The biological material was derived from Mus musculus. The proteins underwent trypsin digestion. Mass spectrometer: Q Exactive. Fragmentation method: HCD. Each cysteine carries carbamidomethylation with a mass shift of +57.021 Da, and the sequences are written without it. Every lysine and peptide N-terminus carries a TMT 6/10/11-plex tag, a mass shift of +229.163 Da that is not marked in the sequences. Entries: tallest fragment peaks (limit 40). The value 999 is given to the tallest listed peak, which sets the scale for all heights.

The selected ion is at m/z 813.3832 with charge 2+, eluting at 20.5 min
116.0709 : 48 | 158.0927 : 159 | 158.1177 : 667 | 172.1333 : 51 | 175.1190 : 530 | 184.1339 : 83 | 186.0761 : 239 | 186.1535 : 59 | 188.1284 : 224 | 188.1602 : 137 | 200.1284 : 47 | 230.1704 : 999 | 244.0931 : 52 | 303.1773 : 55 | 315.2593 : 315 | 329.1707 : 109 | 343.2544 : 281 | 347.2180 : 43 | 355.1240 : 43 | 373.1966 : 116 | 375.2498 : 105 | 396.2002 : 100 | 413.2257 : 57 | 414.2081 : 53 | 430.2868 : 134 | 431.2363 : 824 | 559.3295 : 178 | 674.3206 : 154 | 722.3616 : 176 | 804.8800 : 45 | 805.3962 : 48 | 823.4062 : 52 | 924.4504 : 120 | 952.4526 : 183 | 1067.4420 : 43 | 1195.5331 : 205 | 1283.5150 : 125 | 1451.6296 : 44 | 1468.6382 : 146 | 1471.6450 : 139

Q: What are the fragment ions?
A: 158.09: y1-NH3; 175.12: y1; 230.17: whole tag; 244.09: internal QD; 303.18: y2; 315.26: a1; 343.25: b1; 413.23: y3-H2O; 414.21: y3-NH3; 430.29: b2; 431.24: y3; 559.33: b3; 674.32: y5; 722.36: b4; 804.88: parent-NH3++; 805.40: b5-H2O; 823.41: b5; 924.45: a6; 952.45: b6; 1067.44: y8; 1195.53: b8; 1283.52: y10

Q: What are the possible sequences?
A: LSEM[Dioxidation]TEQDQQR (90%)

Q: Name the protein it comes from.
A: Creatine kinase S-type, mitochondrial (Ckmt2, Q6P8J7), residues 210 to 220.

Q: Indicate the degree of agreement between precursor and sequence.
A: Theory gives m/z 813.3856; the error is then -2.9 ppm.

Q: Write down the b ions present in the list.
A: b1, b2, b3, b4, b5, b6 and b8.

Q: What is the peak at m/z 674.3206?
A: The annotation at m/z 674.3206 is y5, which stands for the last 5 residues (QDQQR), charge 1+.